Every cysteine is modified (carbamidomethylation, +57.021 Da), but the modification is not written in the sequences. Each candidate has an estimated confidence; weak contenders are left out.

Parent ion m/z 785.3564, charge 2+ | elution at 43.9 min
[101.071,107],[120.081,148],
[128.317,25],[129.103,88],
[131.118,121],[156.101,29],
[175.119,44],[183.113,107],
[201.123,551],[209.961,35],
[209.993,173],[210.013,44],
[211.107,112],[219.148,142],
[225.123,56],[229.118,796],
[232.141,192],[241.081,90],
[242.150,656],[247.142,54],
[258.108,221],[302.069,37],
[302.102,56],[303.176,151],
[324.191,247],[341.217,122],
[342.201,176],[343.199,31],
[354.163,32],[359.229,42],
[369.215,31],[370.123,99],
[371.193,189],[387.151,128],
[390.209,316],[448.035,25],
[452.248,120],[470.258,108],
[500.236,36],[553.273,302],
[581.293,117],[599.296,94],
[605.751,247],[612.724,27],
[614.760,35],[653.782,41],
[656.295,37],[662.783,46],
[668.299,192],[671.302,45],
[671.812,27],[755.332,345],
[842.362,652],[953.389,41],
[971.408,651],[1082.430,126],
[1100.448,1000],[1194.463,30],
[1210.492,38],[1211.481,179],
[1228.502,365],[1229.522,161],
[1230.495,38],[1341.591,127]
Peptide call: EVLQEESSDYSAGR
Assignment confidence: 99%
Mods: none
Elemental formula: C64H100N18O28
Calculated monoisotopic mass: 1568.6954 Da
Precursor error: +1.8 ppm
Explained intensity: 83%
Residues the ladder does not order: E1-V2
Matched peaks: 101.071 (immonium Q); 175.119 (y(1)); 201.123 (a(2)); 211.107 (b(2)-H2O); 229.118 (b(2)); 232.141 (y(2)); 242.150 (internal-LQ); 258.108 (internal-QE); 303.176 (y(3)); 324.191 (b(3)-H2O); 341.217 (internal-VLQ); 342.201 (b(3)); 371.193 (internal-LQE); 387.151 (internal-QEE); 390.209 (y(4)); 452.248 (b(4)-H2O); 470.258 (b(4)); 500.236 (internal-LQEE); 553.273 (y(5)); 581.293 (b(5)-H2O); 599.296 (b(5)); 605.751 (y(11)-H2O++); 614.760 (y(11)++); 662.783 (y(12)-NH3++); 668.299 (y(6)); 671.302 (y(12)++); 755.332 (y(7)); 842.362 (y(8)); 953.389 (y(9)-H2O); 971.408 (y(9)); 1082.430 (y(10)-H2O); 1100.448 (y(10)); 1210.492 (y(11)-H2O); 1211.481 (y(11)-NH3); 1228.502 (y(11)); 1341.591 (y(12))

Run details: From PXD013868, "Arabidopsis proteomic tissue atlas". Organism: Arabidopsis thaliana. Digestion protease: trypsin. Run on Q Exactive HF, fragmented with HCD.